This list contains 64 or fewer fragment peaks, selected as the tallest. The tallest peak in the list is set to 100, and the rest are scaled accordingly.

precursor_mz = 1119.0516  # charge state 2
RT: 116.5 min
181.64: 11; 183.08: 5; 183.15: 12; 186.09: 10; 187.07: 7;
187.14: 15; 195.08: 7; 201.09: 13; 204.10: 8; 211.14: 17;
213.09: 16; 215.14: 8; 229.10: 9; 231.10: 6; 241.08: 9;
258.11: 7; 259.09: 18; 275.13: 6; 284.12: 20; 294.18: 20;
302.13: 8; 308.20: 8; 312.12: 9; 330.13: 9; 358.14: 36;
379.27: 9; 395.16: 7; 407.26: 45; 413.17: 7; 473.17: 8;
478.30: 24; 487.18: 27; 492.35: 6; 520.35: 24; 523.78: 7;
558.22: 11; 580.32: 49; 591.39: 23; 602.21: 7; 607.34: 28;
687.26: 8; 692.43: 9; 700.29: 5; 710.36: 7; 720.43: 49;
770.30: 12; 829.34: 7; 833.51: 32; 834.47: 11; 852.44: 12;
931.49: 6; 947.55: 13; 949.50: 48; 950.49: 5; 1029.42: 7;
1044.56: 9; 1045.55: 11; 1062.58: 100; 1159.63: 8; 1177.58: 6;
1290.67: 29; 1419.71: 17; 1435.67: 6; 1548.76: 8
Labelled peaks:
204.10	y2
275.13	y3
211.14	b2
308.20	b3
407.26	b4
520.35	b5
591.39	b6
720.43	b7
833.51	b8
947.55	b9
1062.58	b10
1159.63	b11
1290.67	b12
1419.71	b13
1548.76	b14
186.09	y2-H2O
187.07	y2-NH3
258.11	y3-NH3
1044.56	b10-H2O
1045.55	b10-NH3
183.15	a2
379.27	a4
492.35	a5
692.43	a7
183.08	internal AE-H2O
187.14	internal TI-CO
201.09	internal AE
213.09	internal DP
215.14	internal TI
229.10	internal PM
231.10	internal ET
241.08	internal EE-H2O
259.09	internal EE
284.12	internal AET-H2O
294.18	internal PPV
302.13	internal AET
312.12	internal EEA-H2O
330.13	internal EEA
358.14	internal PME
473.17	internal DPME
478.30	internal PPVLA
487.18	internal PMEE
558.22	internal PMEEA
607.34	internal PPVLAE
687.26	internal PMEEAE
Top hit: IPPVLAELNDPMEEAETIANA
Assignment confidence: very high, 98%
Modifications: none | Molecular formula: C97H157N23O35S | Monoisotopic mass: 2236.0933 Da | Explained intensity: 77% | Cleavages seen: 15 of 20 | Termini: one end was not made by the enzyme | Residues whose order the peaks leave open: I1-P2, A15-I18, N20-A21

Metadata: Organism(s): Arabidopsis thaliana. The sample: genotype: DCS2 overexpression (YFP tag); treatment: immunoprecipitation bait DCS2 (YFP tag). Enzyme: trypsin. Fragmentation was carried out by HCD, with Orbitrap Fusion as the instrument.